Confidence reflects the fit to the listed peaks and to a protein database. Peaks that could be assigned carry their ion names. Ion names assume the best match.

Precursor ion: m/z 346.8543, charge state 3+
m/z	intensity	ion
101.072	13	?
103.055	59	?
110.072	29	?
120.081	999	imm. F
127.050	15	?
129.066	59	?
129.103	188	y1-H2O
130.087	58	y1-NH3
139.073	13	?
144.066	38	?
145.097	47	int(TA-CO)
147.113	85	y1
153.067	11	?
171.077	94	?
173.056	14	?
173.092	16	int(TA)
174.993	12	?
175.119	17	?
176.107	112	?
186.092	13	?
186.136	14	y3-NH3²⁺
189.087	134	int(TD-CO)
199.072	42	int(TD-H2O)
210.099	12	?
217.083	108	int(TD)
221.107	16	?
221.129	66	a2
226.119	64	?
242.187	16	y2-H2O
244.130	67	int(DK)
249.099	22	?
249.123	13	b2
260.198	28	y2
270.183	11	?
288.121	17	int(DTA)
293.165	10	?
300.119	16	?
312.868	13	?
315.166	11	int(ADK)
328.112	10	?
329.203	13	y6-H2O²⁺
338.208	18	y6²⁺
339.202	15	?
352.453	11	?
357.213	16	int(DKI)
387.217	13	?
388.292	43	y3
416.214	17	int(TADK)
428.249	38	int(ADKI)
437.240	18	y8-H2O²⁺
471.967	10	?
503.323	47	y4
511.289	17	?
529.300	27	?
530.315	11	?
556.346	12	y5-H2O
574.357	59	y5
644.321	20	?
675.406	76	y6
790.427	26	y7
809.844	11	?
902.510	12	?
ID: FTDTADKIK
Estimated confidence: 0.99
Mods: none | Monoisotopic mass: 1037.5393 Da | Precursor mass error: +1.7 ppm | Intensity explained: 74% | Bond coverage: 7 of 8 | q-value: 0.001 | Protein: C3/C5 convertase (LOC106602980, A0A1S3RH23) | Position in protein: 525-533 | Precursor neutral mass: 1037.541 Da | Stretches of unproven order: F1-T2

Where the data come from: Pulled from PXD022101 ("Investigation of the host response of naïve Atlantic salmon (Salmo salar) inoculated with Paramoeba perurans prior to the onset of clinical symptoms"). The sample originates from Salmo salar. The sample: material: blood serum. Enzyme: trypsin. Run on Q Exactive, fragmented with HCD.